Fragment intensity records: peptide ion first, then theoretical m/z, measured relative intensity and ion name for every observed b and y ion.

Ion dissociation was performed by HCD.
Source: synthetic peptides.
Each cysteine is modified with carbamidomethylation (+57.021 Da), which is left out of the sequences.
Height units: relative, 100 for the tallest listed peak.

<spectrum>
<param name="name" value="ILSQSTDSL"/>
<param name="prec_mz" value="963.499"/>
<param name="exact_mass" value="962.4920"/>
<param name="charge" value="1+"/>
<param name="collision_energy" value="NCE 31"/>
<x>745.373 737.331 650.299 529.298 522.241 442.266 435.209 314.207 227.175 219.134</x>
<height>17 13 16 26 22 20 11 24 100 19</height>
<label>"b7" "y7" "y6" "b5" "y5" "b4" "y4" "b3" "b2" "y2"</label>
</spectrum>

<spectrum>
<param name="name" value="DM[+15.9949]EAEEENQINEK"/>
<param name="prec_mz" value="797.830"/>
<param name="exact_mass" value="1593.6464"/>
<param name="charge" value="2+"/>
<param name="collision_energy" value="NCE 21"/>
<x>1448.548 1332.591 1319.506 1205.463 1203.549 1132.512 1092.379 1003.469 964.320 874.427 850.277 745.384 740.317 721.234 666.799 631.341 592.192 503.282 463.149 392.112 390.198 276.155 263.070 147.113</x>
<height>12 50 9 44 53 91 25 84 9 56 28 47 9 31 6 22 56 38 78 69 100 28 75 16</height>
<label>"b12" "y11" "b11" "b10" "y10" "y9" "b9" "y8" "b8" "y7" "b7" "y6" "y12(2+)" "b6" "y11(2+)" "y5" "b5" "y4" "b4" "b3" "y3" "y2" "b2" "y1"</label>
</spectrum>

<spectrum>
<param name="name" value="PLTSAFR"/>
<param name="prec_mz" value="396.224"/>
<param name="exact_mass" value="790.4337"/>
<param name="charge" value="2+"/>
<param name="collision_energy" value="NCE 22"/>
<x>694.388 581.304 480.257 393.224 322.187 312.192 211.144 175.119</x>
<height>26 100 15 4 1 6 30 2</height>
<label>"y6" "y5" "y4" "y3" "y2" "b3" "b2" "y1"</label>
</spectrum>

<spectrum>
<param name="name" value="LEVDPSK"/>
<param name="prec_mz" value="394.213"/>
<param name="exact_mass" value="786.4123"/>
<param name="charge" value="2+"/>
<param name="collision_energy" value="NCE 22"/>
<x>674.336 545.293 457.229 446.225 342.202 331.198 243.134 234.145 147.113</x>
<height>44 100 7 12 3 50 60 2 3</height>
<label>"y6" "y5" "b4" "y4" "b3" "y3" "b2" "y2" "y1"</label>
</spectrum>